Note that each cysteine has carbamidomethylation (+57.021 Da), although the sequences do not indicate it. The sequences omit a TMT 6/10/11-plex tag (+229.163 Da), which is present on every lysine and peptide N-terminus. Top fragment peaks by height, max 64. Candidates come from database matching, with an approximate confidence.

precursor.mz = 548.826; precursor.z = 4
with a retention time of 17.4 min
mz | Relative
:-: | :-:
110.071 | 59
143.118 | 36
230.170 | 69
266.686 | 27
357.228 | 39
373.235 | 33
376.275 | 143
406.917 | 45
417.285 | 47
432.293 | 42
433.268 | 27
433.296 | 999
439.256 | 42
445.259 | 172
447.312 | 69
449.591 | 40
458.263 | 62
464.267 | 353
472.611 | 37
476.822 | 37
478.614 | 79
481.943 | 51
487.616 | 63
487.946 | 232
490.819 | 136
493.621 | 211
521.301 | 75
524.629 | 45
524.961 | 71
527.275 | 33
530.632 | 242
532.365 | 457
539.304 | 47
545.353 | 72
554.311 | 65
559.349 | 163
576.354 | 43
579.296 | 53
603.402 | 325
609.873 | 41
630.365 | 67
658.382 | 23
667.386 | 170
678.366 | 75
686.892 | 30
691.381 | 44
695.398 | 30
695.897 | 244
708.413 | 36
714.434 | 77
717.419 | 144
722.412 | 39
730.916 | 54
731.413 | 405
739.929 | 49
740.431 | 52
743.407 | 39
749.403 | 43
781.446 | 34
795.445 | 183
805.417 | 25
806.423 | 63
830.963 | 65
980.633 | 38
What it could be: {"KVFFHTDGAQAVGK": 0.99}
PTMs: only the fixed ones
Theoretical neutral mass: 2191.2722 Da
Matched intensity: 71%
Bond coverage: 11 of 13
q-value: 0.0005
From protein: cysteine desulfurase (CTHT_0051230, G0SDB9)
Protein's organism: Chaetomium thermophilum
Order taken from the database: K1-F3
Ion assignments: 376.275 y1, 433.296 y2, 532.365 y3, 266.686 y3^2, 603.402 y4, 417.285 b3^2, 980.633 b4, 490.819 b4^2, 559.349 b5^2, 373.235 b5^3, 609.873 b6^2, 406.917 b6^3, 667.386 b7^2, 445.259 b7^3, 695.897 b8^2, 464.267 b8^3, 731.413 b9^2, 487.946 b9^3, 795.445 b10^2, 530.632 b10^3, 830.963 b11^2, 554.311 b11^3, 714.434 y5-NH3, 658.382 b7-H2O^2, 686.892 b8-H2O^2, 722.412 b9-H2O^2, 110.071 immonium H, 230.170 cleaved tag

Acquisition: Species: Thermochaetoides thermophila. Conditions of this sample: strain: CGMCC 3.17990; material: mycelium; medium: CCM medium; time: 3 days growth; temperature: 30, 50 and 55 °C mixed in one TMT set; fraction: 5. Peptides were produced with trypsin as the protease. Note that the data were acquired on Q Exactive Plus with HCD fragmentation.